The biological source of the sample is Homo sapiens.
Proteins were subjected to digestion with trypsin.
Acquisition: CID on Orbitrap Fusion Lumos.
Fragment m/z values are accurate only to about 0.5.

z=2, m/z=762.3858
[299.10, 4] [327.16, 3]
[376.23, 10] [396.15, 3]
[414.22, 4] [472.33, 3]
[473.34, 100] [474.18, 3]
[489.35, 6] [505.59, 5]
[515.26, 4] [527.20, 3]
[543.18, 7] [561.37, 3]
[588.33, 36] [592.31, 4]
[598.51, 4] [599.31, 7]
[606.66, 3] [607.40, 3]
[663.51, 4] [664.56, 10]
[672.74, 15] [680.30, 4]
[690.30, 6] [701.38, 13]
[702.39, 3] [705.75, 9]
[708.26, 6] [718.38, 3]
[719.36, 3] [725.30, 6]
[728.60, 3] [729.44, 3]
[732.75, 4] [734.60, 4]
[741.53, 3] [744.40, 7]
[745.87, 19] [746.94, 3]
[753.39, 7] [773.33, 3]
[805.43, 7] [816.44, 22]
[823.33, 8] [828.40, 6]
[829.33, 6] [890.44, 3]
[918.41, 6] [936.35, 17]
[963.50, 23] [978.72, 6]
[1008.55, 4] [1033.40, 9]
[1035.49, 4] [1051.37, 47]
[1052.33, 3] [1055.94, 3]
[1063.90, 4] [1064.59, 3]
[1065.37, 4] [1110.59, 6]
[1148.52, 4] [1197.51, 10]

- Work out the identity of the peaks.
  376.23 → y1
473.34 → y2
588.33 → y3
701.38 → y4
816.44 → y5
963.50 → y6
1110.59 → y7
1197.51 → y8
599.31 → y8 2+
327.16 → b2
414.22 → b3
708.26 → b5
823.33 → b6
936.35 → b7
1051.37 → b8
1148.52 → b9
396.15 → b3-H2O
543.18 → b4-H2O
690.30 → b5-H2O
918.41 → b7-H2O
1033.40 → b8-H2O
299.10 → a2
680.30 → a5
474.18 → y2 isotope
702.39 → y4 isotope
1052.33 → b8 isotope

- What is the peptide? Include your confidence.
  YYSFFDLDPK[+229.1629]
Assignment confidence: 99%

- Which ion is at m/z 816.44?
  The peak at m/z 816.44 comes from y5, that is, the last 5 residues (DLDPK), charge 1+.